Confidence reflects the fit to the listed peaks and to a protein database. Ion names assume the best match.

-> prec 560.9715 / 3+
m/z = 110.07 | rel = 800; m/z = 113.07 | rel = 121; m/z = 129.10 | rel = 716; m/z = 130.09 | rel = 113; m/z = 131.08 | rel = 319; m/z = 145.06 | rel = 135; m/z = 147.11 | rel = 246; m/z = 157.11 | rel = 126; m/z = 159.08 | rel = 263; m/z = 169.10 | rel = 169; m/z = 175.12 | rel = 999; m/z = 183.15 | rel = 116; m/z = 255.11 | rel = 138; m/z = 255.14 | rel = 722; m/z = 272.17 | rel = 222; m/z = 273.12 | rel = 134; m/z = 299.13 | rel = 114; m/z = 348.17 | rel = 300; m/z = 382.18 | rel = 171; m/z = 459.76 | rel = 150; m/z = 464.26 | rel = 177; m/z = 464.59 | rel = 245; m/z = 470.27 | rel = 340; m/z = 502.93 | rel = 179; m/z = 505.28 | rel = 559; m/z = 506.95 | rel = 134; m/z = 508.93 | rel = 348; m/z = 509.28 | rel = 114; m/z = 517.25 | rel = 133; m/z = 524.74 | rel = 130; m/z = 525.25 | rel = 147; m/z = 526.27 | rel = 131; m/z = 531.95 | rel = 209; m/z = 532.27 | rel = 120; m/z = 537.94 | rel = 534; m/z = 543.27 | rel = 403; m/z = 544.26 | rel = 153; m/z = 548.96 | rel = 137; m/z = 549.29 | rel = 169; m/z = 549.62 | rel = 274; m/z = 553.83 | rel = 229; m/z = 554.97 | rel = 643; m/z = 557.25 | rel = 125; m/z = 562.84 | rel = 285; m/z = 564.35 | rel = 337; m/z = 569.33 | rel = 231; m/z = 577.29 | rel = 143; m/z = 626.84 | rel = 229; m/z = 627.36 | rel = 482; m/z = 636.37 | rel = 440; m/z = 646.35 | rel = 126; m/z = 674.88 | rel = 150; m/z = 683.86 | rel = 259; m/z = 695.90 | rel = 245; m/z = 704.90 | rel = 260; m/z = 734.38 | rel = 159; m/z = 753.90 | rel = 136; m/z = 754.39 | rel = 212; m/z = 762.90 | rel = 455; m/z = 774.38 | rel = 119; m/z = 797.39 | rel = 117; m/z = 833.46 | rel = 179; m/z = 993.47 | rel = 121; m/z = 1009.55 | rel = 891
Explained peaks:
Imm-H: 110.07
b2: 145.06
y1-H2O: 157.11
y1: 175.12
b3-H2O: 255.11
b3: 273.12
y11 3+: 470.27
internal QHFL: 526.27
y9-H2O 2+: 553.83
parent-H2O 3+: 554.97
b5: 557.25
y9 2+: 562.84
y10-H2O 2+: 627.36
y10 2+: 636.37
y11-H2O 2+: 695.90
y11 2+: 704.90
b13 2+: 753.90
Assignment: SGQHFLIPQRADRR
Match confidence: strong
Mods: none
Formula: C72H117N27O20
Monoisotopic mass: 1679.8968 Da
Error: -2.5 ppm
Intensity explained: 33%
Protein's organism: Mus musculus
Observed mass: 1679.893 Da

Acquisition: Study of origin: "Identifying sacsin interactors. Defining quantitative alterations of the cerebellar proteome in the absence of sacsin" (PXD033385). Species listed for the study: Homo sapiens and Mus musculus. Sample conditions: strain: C57BL/6; material: cerebellum; genotype: Sacs knockout; extract: whole tissue lysate (8 M urea); method: Orbitrap Exploris 480. Protein cleavage by trypsin. Fragmentation mode: HCD.